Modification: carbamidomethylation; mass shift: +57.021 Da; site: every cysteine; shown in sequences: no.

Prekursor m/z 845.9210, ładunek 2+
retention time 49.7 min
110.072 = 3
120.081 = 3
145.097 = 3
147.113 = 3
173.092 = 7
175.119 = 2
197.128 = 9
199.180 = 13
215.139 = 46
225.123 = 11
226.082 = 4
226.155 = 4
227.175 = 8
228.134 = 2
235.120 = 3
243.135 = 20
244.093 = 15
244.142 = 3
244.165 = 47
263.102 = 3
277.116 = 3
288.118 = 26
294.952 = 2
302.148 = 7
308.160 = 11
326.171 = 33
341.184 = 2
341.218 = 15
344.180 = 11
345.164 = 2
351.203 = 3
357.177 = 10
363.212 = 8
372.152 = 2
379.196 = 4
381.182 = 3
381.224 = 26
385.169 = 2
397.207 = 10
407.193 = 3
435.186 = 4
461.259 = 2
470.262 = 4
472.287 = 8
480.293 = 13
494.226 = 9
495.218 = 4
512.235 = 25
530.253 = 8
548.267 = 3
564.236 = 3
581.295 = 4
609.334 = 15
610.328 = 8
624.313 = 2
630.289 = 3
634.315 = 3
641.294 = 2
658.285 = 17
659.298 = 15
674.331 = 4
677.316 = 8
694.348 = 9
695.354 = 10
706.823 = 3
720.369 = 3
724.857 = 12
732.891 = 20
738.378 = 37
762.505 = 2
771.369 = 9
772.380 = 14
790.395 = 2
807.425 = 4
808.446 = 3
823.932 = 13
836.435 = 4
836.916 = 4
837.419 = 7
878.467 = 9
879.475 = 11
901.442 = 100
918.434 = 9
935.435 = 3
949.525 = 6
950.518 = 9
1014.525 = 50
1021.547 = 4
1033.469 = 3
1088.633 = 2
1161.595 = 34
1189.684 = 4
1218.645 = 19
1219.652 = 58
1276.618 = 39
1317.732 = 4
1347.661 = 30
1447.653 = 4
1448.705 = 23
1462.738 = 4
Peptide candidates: {"ELTADFLYEEVHPK": "firm"}
PTMs: none | Molecular formula: C78H115N17O25 | Precursor error: +1.4 ppm | Explained intensity: 63% | Bond coverage: 12 of 13 | Observed mass: 1689.827 Da | Residues whose order the peaks leave open: E1-L2
Peaks accounted for:
m/z 110.07: imm(H)
m/z 120.08: imm(F)
m/z 145.10: internal TA-CO
m/z 147.11: y1
m/z 173.09: internal TA
m/z 215.14: a2
m/z 225.12: b2-H2O
m/z 226.16: y2-H2O
m/z 235.12: internal HP
m/z 243.14: b2
m/z 244.17: y2
m/z 263.10: internal DF
m/z 288.12: internal TAD
m/z 326.17: b3-H2O
m/z 344.18: b3
m/z 363.21: y3-H2O
m/z 381.22: y3
m/z 397.21: b4-H2O
m/z 435.19: internal TADF
m/z 480.29: y4
m/z 495.22: internal EEVH
m/z 512.24: b5-H2O
m/z 581.30: y9^2
m/z 609.33: y5
m/z 659.30: b6-H2O
m/z 674.33: y11^2
m/z 677.32: b6
m/z 720.37: y6-H2O
m/z 724.86: y12^2
m/z 738.38: y6
m/z 772.38: b7-H2O
m/z 790.40: b7
m/z 836.92: p-H2O^2
m/z 837.42: p-H2O^2+i
m/z 901.44: y7
m/z 1014.53: y8
m/z 1161.60: y9
m/z 1276.62: y10
m/z 1347.66: y11
m/z 1448.71: y12

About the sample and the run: Species of origin: Homo sapiens. Dissociation method: HCD.